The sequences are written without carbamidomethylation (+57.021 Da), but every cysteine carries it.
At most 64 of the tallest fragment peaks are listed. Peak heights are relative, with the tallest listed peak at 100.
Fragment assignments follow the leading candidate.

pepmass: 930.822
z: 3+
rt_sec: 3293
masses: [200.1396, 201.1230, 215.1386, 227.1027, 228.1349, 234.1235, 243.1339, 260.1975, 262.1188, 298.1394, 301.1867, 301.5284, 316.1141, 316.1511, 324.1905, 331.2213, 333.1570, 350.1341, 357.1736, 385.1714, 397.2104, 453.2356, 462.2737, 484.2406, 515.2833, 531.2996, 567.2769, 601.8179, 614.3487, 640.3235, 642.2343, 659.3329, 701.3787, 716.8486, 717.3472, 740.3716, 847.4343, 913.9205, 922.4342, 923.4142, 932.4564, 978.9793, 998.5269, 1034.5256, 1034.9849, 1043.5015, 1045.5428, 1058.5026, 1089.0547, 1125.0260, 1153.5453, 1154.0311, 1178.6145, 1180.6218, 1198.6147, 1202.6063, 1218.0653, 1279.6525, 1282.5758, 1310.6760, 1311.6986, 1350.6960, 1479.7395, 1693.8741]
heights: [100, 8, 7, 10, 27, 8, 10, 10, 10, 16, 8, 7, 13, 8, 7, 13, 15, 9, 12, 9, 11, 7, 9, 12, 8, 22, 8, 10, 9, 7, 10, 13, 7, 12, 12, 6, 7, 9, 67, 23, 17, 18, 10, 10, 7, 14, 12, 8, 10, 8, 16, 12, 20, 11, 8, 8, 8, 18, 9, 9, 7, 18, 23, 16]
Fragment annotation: 260.1975 is y2 +LK | 462.2737 is y4 +AM | 1178.6145 is y11 | 1279.6525 is y12 +T | 640.3235 is y12²⁺ | 1350.6960 is y13 +A | 1479.7395 is y14 +E | 740.3716 is y14²⁺ | 1693.8741 is y16 +TI | 847.4343 is y16²⁺ | 1045.5428 is y20²⁺ | 1089.0547 is y21²⁺ +S | 200.1396 is b2 +AK | 301.1867 is b3 +T | 515.2833 is b5 +VD | 614.3487 is b6 +V | 701.3787 is b7 +S | 998.5269 is b10 +PEA | 1198.6147 is b12 +VT | 1311.6986 is b13 +I | 1180.6218 is b12-H2O | 298.1394 is internal-PEA | 316.1511 is internal-TVD | 385.1714 is internal-SPEA | 397.2104 is internal-PEAV
Candidate: AKTVDVSPEAVTIEATGSSDKLEAMLK
Confidence: almost certain, 99%
PTMs: none | Calculated monoisotopic mass: 2789.4368 Da | Share of listed intensity explained: 42% | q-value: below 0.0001 | Source protein: Acetolactate synthase small subunit (ilvN, A0ABY6ICI3) | Protein positions: 111-137

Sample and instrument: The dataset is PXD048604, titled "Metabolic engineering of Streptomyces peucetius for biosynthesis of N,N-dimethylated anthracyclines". The sample comes from Streptomyces peucetius subsp. caesius. The proteins had been digested by trypsin. Spectra were recorded on Q Exactive HF using HCD fragmentation.